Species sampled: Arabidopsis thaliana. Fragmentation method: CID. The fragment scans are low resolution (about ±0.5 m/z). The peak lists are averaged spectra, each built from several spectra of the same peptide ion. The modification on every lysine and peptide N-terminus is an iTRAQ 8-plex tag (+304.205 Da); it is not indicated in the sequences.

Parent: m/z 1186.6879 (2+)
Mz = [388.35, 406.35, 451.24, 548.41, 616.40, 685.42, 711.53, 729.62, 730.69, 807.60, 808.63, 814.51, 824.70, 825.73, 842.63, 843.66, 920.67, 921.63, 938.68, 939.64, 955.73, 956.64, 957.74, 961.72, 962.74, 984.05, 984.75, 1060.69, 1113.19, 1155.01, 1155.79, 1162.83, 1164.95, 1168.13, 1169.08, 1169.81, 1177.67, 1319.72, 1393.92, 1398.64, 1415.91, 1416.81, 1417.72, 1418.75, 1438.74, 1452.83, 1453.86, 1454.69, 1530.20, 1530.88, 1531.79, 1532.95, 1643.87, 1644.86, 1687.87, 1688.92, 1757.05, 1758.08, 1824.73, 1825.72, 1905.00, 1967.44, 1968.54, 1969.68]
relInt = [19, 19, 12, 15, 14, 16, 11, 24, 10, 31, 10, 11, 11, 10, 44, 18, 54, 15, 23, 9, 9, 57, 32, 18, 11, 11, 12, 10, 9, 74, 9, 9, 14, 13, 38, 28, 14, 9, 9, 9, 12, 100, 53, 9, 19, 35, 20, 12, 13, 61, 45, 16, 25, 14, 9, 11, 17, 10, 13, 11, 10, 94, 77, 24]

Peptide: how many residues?
16 residues.

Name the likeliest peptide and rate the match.
TPLLINPGTTVFEFSK
Reliability: almost certain, 99%
Not ruled out: none found

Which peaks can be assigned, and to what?
406.35 (b1); 451.24 (y1); 616.40 (b3); 685.42 (y3); 711.53 (b4-H2O); 729.62 (b4); 730.69 (b4 isotope); 814.51 (y4); 824.70 (b5-H2O); 842.63 (b5); 843.66 (b5 isotope); 938.68 (b6-H2O); 956.64 (b6); 957.74 (b6 isotope); 961.72 (y5); 962.74 (y5 isotope); 984.05 (y15²⁺); 1060.69 (y6); 1177.67 (parent-H2O²⁺); 1319.72 (y9); 1393.92 (b11-H2O); 1416.81 (y10); 1417.72 (y10 isotope); 1530.88 (y11); 1531.79 (y11 isotope); 1643.87 (y12); 1644.86 (y12 isotope); 1687.87 (b13); 1688.92 (b13 isotope); 1757.05 (y13); 1758.08 (y13 isotope); 1905.00 (b15-NH3)

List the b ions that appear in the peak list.
b1, b3, b4, b5, b6 and b13.

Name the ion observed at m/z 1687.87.
Identity of m/z 1687.87: b13 - the first 13 residues (TPLLINPGTTVFE), charge 1+.

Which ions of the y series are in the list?
y1, y3, y4, y5, y6, y9, y10, y11, y12, y13 and y15.